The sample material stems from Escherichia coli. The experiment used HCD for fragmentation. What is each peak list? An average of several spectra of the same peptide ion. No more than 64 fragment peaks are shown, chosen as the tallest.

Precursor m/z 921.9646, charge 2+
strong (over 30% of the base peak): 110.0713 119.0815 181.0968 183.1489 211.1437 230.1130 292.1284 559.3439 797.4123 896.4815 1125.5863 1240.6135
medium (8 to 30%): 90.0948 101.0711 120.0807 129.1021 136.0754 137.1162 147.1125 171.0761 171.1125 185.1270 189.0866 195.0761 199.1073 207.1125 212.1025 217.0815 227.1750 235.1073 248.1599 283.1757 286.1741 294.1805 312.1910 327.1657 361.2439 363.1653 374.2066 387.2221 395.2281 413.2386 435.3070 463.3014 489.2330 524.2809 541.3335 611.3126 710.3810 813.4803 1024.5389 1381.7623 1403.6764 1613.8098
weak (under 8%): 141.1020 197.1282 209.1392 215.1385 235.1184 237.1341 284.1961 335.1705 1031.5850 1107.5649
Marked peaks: y1 185.1270, y2 286.1741, y3 387.2221, y4 524.2809, y5 611.3126, y6 710.3810, y7 797.4123, y8 896.4815, y9 1024.5389, y10 1125.5863, y11 1240.6135, y12 1403.6764, y14 1613.8098, b2 230.1130, b3 327.1657, b2-H2O 212.1025, int. PLY 374.2066, int. PLYD 489.2330, imm(Q) 101.0711, imm(H) 110.0713, imm(Y) 136.0754
Leading candidate: TQPLYDTQVSVSHTTR[Label:13C(6)15N(4)] (secure)
Molecular formula: C72[13C]6H125N19[15N]4O28
Monoisotopic mass: 1841.9147 Da
Bond coverage: 14 of 15
Taxon: Escherichia coli
Residues whose order the peaks leave open: T1-Q2